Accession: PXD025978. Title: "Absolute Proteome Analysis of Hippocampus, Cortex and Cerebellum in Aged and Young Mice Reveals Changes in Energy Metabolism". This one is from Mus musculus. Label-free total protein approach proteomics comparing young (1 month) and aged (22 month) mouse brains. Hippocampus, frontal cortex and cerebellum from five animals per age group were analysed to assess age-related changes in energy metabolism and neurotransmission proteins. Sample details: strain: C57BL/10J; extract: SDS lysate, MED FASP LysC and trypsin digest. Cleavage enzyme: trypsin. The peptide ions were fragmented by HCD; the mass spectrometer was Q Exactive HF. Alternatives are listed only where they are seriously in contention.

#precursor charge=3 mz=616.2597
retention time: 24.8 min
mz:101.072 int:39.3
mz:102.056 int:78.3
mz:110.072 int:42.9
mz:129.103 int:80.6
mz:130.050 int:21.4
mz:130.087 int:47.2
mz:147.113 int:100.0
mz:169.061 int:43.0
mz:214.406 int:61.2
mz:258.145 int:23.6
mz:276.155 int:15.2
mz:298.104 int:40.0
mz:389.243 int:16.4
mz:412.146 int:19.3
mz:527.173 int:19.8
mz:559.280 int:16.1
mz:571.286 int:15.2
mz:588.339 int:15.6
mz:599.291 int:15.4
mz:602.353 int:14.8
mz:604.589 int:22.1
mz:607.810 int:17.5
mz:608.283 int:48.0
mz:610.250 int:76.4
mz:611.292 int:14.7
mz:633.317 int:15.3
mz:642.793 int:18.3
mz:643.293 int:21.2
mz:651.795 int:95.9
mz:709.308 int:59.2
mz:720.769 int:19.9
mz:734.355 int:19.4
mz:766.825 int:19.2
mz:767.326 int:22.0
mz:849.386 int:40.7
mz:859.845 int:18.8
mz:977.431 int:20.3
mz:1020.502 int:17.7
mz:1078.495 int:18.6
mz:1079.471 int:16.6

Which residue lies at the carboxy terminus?
Lysine, written K.

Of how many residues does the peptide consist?
It has 16 residues.

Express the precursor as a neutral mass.
1845.757 Da, the result of (m/z minus 1.00728) times 3.

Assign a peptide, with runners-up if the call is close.
1. QGEDN(deam)SHTQDTEDLEK: 0.98

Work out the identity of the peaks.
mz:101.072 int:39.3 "a1"
mz:102.056 int:78.3 "imm(E)"
mz:110.072 int:42.9 "imm(H)"
mz:129.103 int:80.6 "y1-H2O"
mz:130.050 int:21.4 "?"
mz:130.087 int:47.2 "y1-NH3"
mz:147.113 int:100.0 "y1"
mz:169.061 int:43.0 "b2-NH3"
mz:214.406 int:61.2 "?"
mz:258.145 int:23.6 "y2-H2O"
mz:276.155 int:15.2 "y2"
mz:298.104 int:40.0 "b3-NH3"
mz:389.243 int:16.4 "y3"
mz:412.146 int:19.3 "b4-H2O"
mz:527.173 int:19.8 "b5-H2O"
mz:559.280 int:16.1 "?"
mz:571.286 int:15.2 "?"
mz:588.339 int:15.6 "?"
mz:599.291 int:15.4 "?"
mz:602.353 int:14.8 "?"
mz:604.589 int:22.1 "?"
mz:607.810 int:17.5 "?"
mz:608.283 int:48.0 "y10++"
mz:610.250 int:76.4 "precursor-H2O+++"
mz:611.292 int:14.7 "?"
mz:633.317 int:15.3 "y5"
mz:642.793 int:18.3 "y11-H2O++"
mz:643.293 int:21.2 "y11-NH3++"
mz:651.795 int:95.9 "y11++"
mz:709.308 int:59.2 "y12++"
mz:720.769 int:19.9 "b13-H2O++"
mz:734.355 int:19.4 "y6"
mz:766.825 int:19.2 "y13++"
mz:767.326 int:22.0 "y13++ isotope"
mz:849.386 int:40.7 "y7"
mz:859.845 int:18.8 "y15++"
mz:977.431 int:20.3 "y8"
mz:1020.502 int:17.7 "?"
mz:1078.495 int:18.6 "y9"
mz:1079.471 int:16.6 "?"